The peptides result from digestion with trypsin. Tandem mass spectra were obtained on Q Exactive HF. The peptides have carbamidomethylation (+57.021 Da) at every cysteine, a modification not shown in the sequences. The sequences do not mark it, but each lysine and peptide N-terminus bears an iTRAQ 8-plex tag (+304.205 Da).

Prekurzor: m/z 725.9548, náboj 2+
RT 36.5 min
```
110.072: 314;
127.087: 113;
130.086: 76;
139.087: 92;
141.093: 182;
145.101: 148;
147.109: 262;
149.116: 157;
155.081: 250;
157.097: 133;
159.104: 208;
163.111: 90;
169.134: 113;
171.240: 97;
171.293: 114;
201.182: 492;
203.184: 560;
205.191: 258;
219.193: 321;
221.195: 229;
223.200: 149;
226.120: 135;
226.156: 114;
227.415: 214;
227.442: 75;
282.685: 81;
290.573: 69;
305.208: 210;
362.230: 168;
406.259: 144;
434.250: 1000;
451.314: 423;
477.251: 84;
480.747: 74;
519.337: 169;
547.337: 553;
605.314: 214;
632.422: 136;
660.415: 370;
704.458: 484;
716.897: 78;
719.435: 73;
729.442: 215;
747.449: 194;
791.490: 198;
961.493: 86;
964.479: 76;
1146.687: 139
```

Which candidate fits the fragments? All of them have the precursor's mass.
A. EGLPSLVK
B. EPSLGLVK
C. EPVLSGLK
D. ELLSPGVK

Answer: D
In terms of matched b and y ions, the counts are 2 for A, 2 for B, 2 for C and 7 for D.

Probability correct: 95%
Labelled peaks: 451.31 y1 | 704.46 y4 | 791.49 y5 | 434.25 b1 | 547.34 b2 | 660.42 b3 | 747.45 b4 | 729.44 b4-H2O | 406.26 a1 | 519.34 a2 | 632.42 a3 | 305.21 cleaved tag